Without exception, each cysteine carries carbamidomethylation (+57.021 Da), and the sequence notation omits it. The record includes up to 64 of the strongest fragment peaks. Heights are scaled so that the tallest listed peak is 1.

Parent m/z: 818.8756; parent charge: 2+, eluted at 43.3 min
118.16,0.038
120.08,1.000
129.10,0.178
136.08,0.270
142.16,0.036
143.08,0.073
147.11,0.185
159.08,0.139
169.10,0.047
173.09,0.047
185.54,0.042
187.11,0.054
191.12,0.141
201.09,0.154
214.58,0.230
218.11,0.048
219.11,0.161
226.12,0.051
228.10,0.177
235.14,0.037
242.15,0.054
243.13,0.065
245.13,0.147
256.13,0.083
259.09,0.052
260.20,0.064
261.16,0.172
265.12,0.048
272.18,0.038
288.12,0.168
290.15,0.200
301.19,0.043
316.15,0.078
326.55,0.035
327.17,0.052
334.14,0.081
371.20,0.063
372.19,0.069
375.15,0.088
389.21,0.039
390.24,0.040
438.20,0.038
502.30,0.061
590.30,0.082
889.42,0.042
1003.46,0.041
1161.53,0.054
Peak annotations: 120.08: immonium F, 129.10: y_1-H2O, 143.08: b_2, 147.11: y_1, 261.16: y_2, 290.15: b_3, 334.14: internal FAD, 371.20: y_3-H2O, 372.19: y_3-NH3, 389.21: y_3, 502.30: y_4, 889.42: y_7, 1003.46: y_8, 1161.53: y_10
Proposed peptides: {"AAFADSANEEELQNK": "secure"}
Formula: C68H105N19O28 | Mass error: -0.6 ppm | Matched intensity: 44% | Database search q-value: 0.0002 | Termini: one end was not made by the enzyme | Order not fixed by the main ion series: A4-D5, S6-A7

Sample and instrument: Taxonomy: Saccharomyces cerevisiae. Sample details: medium: YPD. Peptides were generated by digestion with trypsin. The instrument was Q Exactive HF.